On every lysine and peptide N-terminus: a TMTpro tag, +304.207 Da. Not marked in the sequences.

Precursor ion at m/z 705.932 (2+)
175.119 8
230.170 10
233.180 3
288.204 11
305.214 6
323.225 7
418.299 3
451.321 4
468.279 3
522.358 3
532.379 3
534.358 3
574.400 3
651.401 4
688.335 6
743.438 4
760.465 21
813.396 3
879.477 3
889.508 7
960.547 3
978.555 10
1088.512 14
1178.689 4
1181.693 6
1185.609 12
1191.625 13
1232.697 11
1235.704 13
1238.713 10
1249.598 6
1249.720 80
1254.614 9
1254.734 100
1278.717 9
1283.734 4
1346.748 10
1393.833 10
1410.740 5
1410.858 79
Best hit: LRADEAK - 0.90
PTMs: only the fixed ones | Molecular formula: C49[13C]14H109N13[15N]4O18 | Theoretical neutral mass: 1409.8488 Da | Share of listed intensity explained: 26% | Backbone bonds with an ion: 5 of 6 | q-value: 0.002 | From protein: Laminin subunit beta-1 (LAMB1, P07942) | Residues: 1470-1476
Identified fragments:
451.321	y1+
522.358	y2+
651.401	y3+
418.299	b1+
574.400	b2+
760.465	b4+
889.508	b5+
960.547	b6+
743.438	b4-NH3+
1410.858	prec+
305.214	tag ion

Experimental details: The biological material was derived from Homo sapiens. The peptides come from proteins digested with trypsin. Analysis was carried out on Q Exactive HF-X. Fragment m/z values are singly charged equivalents where a charge could be assigned, and as recorded otherwise.